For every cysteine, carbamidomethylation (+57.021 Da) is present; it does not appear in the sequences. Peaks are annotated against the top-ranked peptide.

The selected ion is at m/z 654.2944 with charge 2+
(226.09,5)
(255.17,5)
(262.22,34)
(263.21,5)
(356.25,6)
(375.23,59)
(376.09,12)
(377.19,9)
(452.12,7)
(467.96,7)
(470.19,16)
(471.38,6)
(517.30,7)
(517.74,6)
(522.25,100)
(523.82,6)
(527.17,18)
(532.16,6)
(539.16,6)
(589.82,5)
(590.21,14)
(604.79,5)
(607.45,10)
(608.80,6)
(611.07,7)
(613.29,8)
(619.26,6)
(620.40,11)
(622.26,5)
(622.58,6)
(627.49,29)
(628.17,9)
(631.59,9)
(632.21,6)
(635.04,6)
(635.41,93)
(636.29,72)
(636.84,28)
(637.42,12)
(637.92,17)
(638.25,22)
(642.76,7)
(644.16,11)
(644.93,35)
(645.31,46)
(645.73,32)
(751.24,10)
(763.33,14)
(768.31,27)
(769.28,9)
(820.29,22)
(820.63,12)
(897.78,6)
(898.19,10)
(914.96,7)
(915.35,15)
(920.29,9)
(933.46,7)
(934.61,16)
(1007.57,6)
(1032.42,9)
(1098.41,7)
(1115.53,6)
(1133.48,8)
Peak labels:
y2 262.22
y3 375.23
y4 522.25
y5 635.41
y6 763.33
y7 820.29
y8 934.61
y8^2+ 467.96
y10^2+ 589.82
b8 933.46
b10 1133.48
b3-H2O 356.25
b4-H2O 470.19
b5-H2O 527.17
b7-H2O 768.31
b8-H2O 915.35
b10-H2O 1115.53
a5 517.30
parent-H2O^2+ 645.31
y3 isotope 376.09
b4-H2O isotope 471.38
Rank 1: EDENGQLM(+15.99)LSR
Match confidence: secure, 99%
Calculated mass: 1306.5823 Da
Matched intensity: 50%
Cleavages seen: 9 of 10
Organism: Prymnesium parvum
Measured neutral mass: 1306.574 Da
Stretches of unproven order: D2-E3

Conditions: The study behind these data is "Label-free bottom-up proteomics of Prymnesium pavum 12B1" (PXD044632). Sampled organism(s): Prymnesium parvum. Sample details: strain: 12B1; material: lyophilized cell pellet; extract: tryptic peptides (urea/SDS lysate). Digestion was done with trypsin. Acquisition: CID on Orbitrap Fusion. Fragment tolerance: 0.5 m/z.